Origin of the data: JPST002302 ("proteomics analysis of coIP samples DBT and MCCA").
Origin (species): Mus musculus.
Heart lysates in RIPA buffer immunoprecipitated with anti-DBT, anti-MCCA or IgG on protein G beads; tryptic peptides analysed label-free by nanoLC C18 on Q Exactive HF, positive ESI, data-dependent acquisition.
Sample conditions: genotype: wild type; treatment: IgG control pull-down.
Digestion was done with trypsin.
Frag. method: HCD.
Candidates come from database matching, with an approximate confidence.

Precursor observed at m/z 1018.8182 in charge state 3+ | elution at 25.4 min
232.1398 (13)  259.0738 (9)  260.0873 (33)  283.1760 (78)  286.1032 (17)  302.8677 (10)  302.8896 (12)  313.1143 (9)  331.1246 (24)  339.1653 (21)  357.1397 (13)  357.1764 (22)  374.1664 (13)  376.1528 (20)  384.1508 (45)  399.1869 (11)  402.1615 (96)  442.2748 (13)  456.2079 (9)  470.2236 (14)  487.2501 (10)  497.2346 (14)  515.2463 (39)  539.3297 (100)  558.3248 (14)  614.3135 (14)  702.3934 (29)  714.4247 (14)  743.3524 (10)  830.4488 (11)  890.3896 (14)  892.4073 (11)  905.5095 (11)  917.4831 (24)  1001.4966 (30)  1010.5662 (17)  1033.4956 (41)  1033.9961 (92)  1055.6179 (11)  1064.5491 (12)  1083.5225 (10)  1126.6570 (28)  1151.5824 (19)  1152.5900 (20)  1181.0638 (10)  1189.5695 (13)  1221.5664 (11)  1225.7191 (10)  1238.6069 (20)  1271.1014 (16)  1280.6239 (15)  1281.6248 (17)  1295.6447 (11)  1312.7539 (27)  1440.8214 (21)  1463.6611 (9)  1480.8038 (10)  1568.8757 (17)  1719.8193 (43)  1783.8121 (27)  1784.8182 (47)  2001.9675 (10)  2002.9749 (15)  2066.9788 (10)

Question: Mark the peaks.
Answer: 232.1398 [y2], 442.2748 [y4], 539.3297 [y5], 702.3934 [y6], 830.4488 [y7], 917.4831 [y8], 1064.5491 [y9], 1151.5824 [y10], 1280.6239 [y11], 1783.8121 [y15], 892.4073 [y15(2+)], 1033.4956 [y18(2+)], 260.0873 [b3], 331.1246 [b4], 402.1615 [b5], 515.2463 [b6], 614.3135 [b7], 743.3524 [b8], 890.3896 [b9], 1719.8193 [y15-CH4SO], 1001.4966 [y18-CH4SO(2+)], 313.1143 [b4-H2O], 384.1508 [b5-H2O], 497.2346 [b6-H2O], 374.1664 [a5], 487.2501 [a6], 283.1760 [int PGK], 376.1528 [int VEM(+15.99)], 1033.9961 [y18(2+)+i], 1152.5900 [y10+i], 1281.6248 [y11+i], 1784.8182 [y15+i]

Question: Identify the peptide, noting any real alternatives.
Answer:
1) SGDAAIVEM(+15.99)VPGKPM(+15.99)C(+57.02)VESFSQYPPLGR [near certain]

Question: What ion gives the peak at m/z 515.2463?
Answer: What appears at m/z 515.2463 is b6, namely the first 6 residues (SGDAAI), charge 1+.